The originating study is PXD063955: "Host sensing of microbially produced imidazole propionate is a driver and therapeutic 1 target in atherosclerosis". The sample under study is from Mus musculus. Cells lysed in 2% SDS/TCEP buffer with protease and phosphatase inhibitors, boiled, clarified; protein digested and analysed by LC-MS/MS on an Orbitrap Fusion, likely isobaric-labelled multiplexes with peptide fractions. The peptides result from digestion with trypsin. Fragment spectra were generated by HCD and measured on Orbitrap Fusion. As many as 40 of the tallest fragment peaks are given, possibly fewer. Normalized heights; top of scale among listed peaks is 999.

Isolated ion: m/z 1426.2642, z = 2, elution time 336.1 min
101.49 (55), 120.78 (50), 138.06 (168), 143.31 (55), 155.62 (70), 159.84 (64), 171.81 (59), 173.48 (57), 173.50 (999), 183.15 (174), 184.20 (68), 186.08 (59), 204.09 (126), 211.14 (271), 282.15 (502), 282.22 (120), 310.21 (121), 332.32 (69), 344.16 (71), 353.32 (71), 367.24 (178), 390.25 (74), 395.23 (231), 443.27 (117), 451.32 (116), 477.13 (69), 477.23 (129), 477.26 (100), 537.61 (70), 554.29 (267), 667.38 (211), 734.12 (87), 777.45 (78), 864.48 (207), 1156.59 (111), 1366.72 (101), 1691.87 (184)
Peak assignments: {"b3": 282.15, "PLV internal": 310.21, "SQQ internal": 344.16, "a4": 367.24, "b4": 395.23, "y1": 451.32, "PLSQQ internal": 554.29, "PLSQQI internal": 667.38, "y3": 777.45, "y4": 864.48, "y6": 1156.59, "y8": 1366.72, "y12": 1691.87}
First choice: (+42.01)-AAPLVPLSQQIPGGNPLYESYYK(+304.21), probable
Molecular formula: C127[13C]7H204N28[15N]2O38
Backbone bonds with an ion: 8 of 22
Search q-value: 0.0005
Organism: Mus musculus
Precursor neutral mass: 2850.514 Da
Order taken from the database: A1-P3, V5-I11, P12-N15, P16-L17, Y18-E19